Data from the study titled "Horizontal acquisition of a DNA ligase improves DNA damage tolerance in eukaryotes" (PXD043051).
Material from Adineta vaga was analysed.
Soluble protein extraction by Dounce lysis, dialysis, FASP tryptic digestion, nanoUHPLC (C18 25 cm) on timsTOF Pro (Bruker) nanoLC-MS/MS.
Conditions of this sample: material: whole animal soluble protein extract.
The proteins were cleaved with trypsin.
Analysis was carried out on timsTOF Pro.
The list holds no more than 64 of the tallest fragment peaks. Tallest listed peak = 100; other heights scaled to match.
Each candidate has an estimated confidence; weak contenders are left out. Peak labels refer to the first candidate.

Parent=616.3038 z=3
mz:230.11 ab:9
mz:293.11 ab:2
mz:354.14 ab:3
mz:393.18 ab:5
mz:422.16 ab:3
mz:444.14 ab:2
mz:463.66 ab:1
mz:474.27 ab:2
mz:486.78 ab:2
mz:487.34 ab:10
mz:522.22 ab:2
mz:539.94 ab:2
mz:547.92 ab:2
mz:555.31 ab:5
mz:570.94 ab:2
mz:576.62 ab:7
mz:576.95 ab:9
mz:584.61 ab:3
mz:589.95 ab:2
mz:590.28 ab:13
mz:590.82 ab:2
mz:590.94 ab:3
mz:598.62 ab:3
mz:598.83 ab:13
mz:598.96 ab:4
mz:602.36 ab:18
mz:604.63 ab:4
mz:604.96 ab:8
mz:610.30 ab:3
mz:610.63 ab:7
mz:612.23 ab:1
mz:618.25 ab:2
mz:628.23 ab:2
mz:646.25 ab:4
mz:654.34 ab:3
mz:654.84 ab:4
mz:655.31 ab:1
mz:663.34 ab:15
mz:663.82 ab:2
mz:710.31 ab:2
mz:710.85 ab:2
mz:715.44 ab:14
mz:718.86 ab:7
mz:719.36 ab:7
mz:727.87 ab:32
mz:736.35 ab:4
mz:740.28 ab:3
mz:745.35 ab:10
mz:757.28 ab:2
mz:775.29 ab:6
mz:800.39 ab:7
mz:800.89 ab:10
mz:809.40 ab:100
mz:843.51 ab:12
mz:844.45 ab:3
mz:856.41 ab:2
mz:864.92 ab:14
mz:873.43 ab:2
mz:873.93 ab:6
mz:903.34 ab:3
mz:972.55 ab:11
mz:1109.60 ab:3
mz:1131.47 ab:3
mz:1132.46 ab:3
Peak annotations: 230.11 b2; 293.11 internal YE; 354.14 internal ESH; 393.18 b3; 422.16 internal YEE; 486.78 y8^2+; 487.34 y4; 522.22 b4; 539.94 y13^3+; 555.31 y9^2+; 598.83 y10^2+; 602.36 y5; 610.30 parent-H2O^3+; 610.63 parent-NH3^3+; 654.34 y11-H2O^2+; 654.84 y11-NH3^2+; 663.34 y11^2+; 715.44 y6; 718.86 y12-H2O^2+; 719.36 y12-NH3^2+; 727.87 y12^2+; 800.39 y13-H2O^2+; 800.89 y13-NH3^2+; 809.40 y13^2+; 843.51 y7; 864.92 y14-NH3^2+; 873.43 y14^2+; 972.55 y8; 1109.60 y9; 1132.46 b9
Putative IDs:
* TQYEESHEQIDALRK, 75%